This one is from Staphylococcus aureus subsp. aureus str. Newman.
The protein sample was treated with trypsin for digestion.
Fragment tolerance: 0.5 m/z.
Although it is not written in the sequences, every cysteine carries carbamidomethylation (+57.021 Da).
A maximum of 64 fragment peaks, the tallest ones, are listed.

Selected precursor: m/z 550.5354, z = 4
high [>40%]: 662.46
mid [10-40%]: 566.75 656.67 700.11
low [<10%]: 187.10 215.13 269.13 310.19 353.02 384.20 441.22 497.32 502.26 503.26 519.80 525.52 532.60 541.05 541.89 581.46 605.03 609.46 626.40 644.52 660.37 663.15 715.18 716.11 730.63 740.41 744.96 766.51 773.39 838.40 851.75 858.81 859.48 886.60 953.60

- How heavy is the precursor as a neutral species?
  The neutral mass is 2198.112 Da, from (m/z − 1.00728) × 4.

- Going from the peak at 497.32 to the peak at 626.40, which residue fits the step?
  The difference is 129.08, which corresponds to glutamate (E), residue mass 129.04.

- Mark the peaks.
  269.13 (y2 +NK[Label:13C(6)15N(2)]) | 497.32 (y4 +ID) | 626.40 (y5 +E) | 740.41 (y6 +N) | 660.37 (y11++) | 662.46 (y17+++) | 700.11 (y18+++ +L) | 215.13 (b2 +TL) | 502.26 (b5 +GDD) | 187.10 (a2) | 566.75 (y14+++ or b10++) | 656.67 (y17-H2O+++ or y17-NH3+++) | 503.26 (b5 13C)

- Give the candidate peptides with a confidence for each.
  TLGDDIK[Label:13C(6)15N(2)]EK[Label:13C(6)15N(2)]DSQLNEIDNK[Label:13C(6)15N(2)]
Chance of being right: 0.99